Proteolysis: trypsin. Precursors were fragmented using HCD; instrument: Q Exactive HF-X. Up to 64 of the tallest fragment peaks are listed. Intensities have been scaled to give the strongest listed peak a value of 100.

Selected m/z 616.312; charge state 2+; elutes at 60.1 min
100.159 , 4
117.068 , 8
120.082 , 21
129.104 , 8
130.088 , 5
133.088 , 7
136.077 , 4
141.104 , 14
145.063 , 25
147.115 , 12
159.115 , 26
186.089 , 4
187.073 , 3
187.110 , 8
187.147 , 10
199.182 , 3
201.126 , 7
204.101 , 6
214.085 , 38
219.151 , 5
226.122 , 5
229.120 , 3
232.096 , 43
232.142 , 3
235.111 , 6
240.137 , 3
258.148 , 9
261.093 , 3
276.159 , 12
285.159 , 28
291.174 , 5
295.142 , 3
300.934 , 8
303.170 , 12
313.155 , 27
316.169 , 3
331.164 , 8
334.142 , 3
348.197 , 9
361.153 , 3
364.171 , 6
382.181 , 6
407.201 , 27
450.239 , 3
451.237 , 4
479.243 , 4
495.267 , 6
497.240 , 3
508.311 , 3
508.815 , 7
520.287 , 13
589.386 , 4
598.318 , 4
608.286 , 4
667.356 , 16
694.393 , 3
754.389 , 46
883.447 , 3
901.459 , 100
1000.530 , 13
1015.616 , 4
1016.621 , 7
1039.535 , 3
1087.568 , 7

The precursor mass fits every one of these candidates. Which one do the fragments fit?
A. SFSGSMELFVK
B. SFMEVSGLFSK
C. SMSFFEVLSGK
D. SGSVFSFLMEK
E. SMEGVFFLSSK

D, peptide SGSVFSFLMEK. For the b and y ions, the match counts are 2 for A, 3 for B, 1 for C, 13 for D and 1 for E.

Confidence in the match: firm
Assigned peaks: y1+ (147.115), y2+ (276.159), y3+ (407.201), y4+ (520.287), y5+ (667.356), y6+ (754.389), y7+ (901.459), y7++ (451.237), y8+ (1000.530), y9+ (1087.568), b2+ (145.063), b3+ (232.096), b4+ (331.164), y1-H2O+ (129.104), y1-NH3+ (130.088), y2-H2O+ (258.148), y7-H2O+ (883.447), b3-H2O+ (214.085), b4-H2O+ (313.155), a2+ (117.068), a3+ (204.101), a4+ (303.170), internal SV-CO (159.115), internal SV (187.110), internal FS (235.111), internal ME (261.093), internal SFL (348.197), internal FSF-H2O (364.171), internal FSF (382.181), internal FSFL (495.267), F immonium (120.082)